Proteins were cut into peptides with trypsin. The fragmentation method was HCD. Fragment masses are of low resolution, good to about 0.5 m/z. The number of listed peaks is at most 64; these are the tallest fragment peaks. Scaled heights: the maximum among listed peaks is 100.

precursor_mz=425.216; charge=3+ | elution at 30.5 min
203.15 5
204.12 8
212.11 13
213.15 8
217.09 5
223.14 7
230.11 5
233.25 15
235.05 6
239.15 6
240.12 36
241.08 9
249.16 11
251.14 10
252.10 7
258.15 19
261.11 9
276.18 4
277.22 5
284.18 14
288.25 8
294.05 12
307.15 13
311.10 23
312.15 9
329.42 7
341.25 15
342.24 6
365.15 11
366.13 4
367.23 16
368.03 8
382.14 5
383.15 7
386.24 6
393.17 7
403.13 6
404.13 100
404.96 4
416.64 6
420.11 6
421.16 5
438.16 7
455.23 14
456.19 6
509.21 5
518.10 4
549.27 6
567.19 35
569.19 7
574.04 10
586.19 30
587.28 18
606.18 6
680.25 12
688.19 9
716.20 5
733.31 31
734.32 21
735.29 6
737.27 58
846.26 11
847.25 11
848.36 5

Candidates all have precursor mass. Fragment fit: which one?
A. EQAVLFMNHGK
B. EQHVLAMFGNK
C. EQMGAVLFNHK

A; EQAVLFMNHGK.

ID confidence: 99%
Assigned peaks: y2 = 204.12, a2 = 230.11, b2-H2O = 240.12, b2 = 258.15, y5^2+ = 294.05, b3-H2O = 311.10, y3 = 341.25, y6^2+ = 367.23, y4-NH3 = 438.16, y4 = 455.23, y5 = 586.19, b6 = 688.19, y6 = 733.31, y7 = 846.26